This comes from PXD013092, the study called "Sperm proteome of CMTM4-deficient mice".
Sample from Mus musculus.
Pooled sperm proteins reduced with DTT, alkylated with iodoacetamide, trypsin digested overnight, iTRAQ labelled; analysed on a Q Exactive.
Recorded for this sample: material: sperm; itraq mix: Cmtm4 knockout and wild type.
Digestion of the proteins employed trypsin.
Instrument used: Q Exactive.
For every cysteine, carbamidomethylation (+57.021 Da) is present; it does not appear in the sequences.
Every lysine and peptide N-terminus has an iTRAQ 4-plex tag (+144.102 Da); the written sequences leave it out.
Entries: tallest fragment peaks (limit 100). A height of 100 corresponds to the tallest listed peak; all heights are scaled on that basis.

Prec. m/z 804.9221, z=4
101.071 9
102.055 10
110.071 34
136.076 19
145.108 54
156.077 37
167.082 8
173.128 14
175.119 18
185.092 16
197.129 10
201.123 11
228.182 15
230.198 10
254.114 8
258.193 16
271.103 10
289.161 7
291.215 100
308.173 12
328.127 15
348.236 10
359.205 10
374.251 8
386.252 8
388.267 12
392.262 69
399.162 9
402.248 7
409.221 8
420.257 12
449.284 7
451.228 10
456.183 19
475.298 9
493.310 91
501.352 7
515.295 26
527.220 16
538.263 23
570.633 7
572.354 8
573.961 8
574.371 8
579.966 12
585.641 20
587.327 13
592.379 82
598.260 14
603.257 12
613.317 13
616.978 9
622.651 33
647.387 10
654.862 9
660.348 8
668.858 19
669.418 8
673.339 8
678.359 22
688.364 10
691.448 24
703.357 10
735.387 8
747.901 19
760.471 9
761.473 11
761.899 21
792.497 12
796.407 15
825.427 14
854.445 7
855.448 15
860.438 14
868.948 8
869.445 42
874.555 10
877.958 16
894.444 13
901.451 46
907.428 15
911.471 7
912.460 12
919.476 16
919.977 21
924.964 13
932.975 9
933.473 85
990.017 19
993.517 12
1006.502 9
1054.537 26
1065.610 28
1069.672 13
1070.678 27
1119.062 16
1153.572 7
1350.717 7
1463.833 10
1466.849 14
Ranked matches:
* NREELDKYWSQQIEESTTVVTTK (prob. 0.99)
Mods: only the fixed ones
Calculated monoisotopic mass: 3215.6676 Da
Share of listed intensity explained: 52%
Backbone bonds with an ion: 16 of 22
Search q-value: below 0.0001
Organism: Mus musculus
Precursor neutral mass: 3215.659 Da
Order not fixed by the main ion series: N1-E4, L5-D6, S10-Q11, S16-T17
Fragment assignments:
291.215  y1
392.262  y2
493.310  y3
592.379  y4
691.448  y5
792.497  y6
673.339  b4
901.451  b6
451.228  b6^2
587.327  b7^2
668.858  b8^2
761.899  b9^2
869.445  b11^2
579.966  b11^3
933.473  b12^2
622.651  b12^3
990.017  b13^2
660.348  b13^3
1054.537  b14^2
703.357  b14^3
1119.062  b15^2
374.251  y2-H2O
475.298  y3-H2O
574.371  y4-H2O
796.407  b10-H2O^2
860.438  b11-H2O^2
924.964  b12-NH3^2
1153.572  b16-H2O^2
173.128  int. TV-CO
201.123  int. TV
101.071  Q immonium
102.055  E immonium
136.076  Y immonium
145.108  whole tag